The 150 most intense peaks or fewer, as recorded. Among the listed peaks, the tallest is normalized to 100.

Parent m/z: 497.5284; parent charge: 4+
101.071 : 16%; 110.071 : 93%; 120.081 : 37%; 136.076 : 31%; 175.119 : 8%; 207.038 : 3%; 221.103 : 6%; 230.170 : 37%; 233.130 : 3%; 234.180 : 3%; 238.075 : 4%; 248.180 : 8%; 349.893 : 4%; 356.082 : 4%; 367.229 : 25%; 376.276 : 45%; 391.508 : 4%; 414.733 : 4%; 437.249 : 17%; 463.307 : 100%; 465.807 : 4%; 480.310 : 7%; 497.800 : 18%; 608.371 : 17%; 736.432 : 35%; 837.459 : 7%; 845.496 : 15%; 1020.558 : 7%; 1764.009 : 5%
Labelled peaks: 101.071 imm. Q, 110.071 imm. H, 120.081 imm. F, 136.076 imm. Y, 230.170 cleaved tag, 367.229 b1, 376.276 y1, 437.249 b5++, 463.307 y2, 480.310 b2, 608.371 b3, 736.432 b4, 1020.558 b6
Interpretation: (+229.16)-HIQQHFYQNVSK(+229.16)
Confidence in the match: 99%
Molecular formula: C85[13C]8H141N23[15N]2O23 | Precursor mass error: +0.2 ppm | Share of listed intensity explained: 82% | Bond coverage: 8 of 11 | Source protein: Zinc finger protein 592 (ZNF592, Q92610) | Stretches of unproven order: Y7-V10

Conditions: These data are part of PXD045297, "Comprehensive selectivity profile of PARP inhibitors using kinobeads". organism=Homo sapiens. Cleaved with trypsin.